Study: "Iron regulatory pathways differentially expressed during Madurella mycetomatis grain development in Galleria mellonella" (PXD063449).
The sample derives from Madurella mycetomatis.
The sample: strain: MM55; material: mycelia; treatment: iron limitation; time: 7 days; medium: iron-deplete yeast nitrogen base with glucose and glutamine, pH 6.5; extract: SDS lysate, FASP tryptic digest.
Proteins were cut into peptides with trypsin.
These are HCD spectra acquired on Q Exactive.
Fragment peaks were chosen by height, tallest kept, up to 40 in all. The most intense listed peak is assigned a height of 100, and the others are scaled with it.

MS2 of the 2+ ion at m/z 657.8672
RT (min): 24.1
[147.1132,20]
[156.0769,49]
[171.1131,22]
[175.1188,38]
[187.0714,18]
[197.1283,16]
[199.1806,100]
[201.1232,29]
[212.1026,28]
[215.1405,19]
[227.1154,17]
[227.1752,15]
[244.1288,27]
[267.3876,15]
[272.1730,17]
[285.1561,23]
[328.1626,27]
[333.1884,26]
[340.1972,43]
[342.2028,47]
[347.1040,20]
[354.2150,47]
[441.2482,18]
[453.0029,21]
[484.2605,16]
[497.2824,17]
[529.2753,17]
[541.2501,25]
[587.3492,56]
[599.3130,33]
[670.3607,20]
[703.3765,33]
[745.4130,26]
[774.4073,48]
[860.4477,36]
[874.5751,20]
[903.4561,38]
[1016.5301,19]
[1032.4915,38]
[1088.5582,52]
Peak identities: y(1) +K = 147.1132; y(5) = 587.3492; y(7) +GT = 745.4130; y(8) +D = 860.4477; y(10) +DL = 1088.5582; b(2) +LI = 227.1752; b(3) +D = 342.2028; a(2) = 199.1806; PNK internal = 340.1972; TPNK internal = 441.2482
Likeliest peptide: LIDLDGTPNKTK - 0.99
Mods: none
Formula: C57H99N15O20
Monoisotopic mass: 1313.7191 Da
Precursor mass error: +0.6 ppm
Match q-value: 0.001
Protein match: Enolase (MMYC01_204193, A0A175W3F4)
Position in protein: 94-105
Observed mass: 1313.720 Da
Specificity: one end was not made by the enzyme
Order not fixed by the main ion series: G6-T7, P8-T11